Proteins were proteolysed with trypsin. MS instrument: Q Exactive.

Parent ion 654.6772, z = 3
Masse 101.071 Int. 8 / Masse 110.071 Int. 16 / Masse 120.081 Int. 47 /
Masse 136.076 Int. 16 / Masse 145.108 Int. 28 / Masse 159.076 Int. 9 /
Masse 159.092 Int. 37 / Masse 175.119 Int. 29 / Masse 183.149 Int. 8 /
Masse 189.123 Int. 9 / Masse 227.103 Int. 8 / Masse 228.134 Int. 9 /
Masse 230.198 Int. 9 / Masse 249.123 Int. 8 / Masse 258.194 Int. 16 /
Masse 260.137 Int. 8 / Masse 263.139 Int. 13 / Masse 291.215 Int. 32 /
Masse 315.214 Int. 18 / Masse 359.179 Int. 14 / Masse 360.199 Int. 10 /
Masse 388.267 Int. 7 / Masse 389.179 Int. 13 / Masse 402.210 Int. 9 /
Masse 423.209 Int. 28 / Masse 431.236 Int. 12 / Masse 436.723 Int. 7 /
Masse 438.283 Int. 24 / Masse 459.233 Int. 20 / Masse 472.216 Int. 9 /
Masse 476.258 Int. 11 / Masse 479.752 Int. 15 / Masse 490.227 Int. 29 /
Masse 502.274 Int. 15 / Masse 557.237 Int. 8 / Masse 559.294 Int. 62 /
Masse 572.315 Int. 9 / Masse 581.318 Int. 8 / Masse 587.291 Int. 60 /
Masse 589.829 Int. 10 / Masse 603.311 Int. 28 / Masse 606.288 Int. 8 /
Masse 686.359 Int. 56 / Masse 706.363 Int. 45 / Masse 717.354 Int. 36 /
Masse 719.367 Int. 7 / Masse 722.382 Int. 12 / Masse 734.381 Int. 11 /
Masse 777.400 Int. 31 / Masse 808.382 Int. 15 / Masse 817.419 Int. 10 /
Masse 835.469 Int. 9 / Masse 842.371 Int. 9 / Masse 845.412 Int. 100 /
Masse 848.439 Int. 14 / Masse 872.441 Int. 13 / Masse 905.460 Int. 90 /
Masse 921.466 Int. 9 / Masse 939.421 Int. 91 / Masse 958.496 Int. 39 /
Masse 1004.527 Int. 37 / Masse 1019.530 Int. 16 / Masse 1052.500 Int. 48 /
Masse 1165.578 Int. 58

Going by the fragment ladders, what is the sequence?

For precursor m/z 654.6772 and charge 3+: neutral mass 1961.010 Da.

y ladder, read from the C-terminal end, beginning with water plus a proton (19.018):
y1 175.119: +156.101 = R
y3 360.199: +185.080 = a gap that may be A + N, or G + Q (this step gives no order)
y4 431.236: +71.037 = A
y5 502.274: +71.038 = A
y6 559.294: +57.020 = G
y7 706.363: +147.069 = F
y8 777.400: +71.037 = A
y9 848.439: +71.039 = A
y10 905.460: +57.021 = G
y11 1004.527: +99.067 = V
Final y -> MH+: 957.49 = an unresolved gap

Starting from a proton (1.007), the b series reads from the N-terminus:
b2 389.179: +388.172 = a gap that may be D + E, or M(+15.99) + P, after taking off the terminal +144.10 (this step gives no order)
b3 490.227: +101.048 = T
b4 603.311: +113.084 = L/I
b5 717.354: +114.043 = N
b6 845.412: +128.058 = Q
b7 958.496: +113.084 = L/I

Combined: {388.172}TLNQLVGAAFGAA{185.080}R. These steps give only the mass of each gap. Leu and Ile weigh the same, so both are written L.

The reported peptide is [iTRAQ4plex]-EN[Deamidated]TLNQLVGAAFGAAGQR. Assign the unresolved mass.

Gap 388.172 -> [iTRAQ4plex]-EN[Deamidated] (388.172)
Gap 185.080 -> GQ (185.080)
Its calculated mass is 1961.009 Da, and the precursor gives 1961.010.

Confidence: high, 98%
Matched peaks: 101.071 immonium Q, 120.081 immonium F, 145.108 intact tag, 175.119 y_1, 228.134 internal LN, 360.199 y_3, 389.179 b_2, 431.236 y_4, 472.216 b_3-H2O, 490.227 b_3, 502.274 y_5, 559.294 y_6, 603.311 b_4, 706.363 y_7, 717.354 b_5, 777.400 y_8, 817.419 a_6, 845.412 b_6, 848.439 y_9, 905.460 y_10, 958.496 b_7, 1004.527 y_11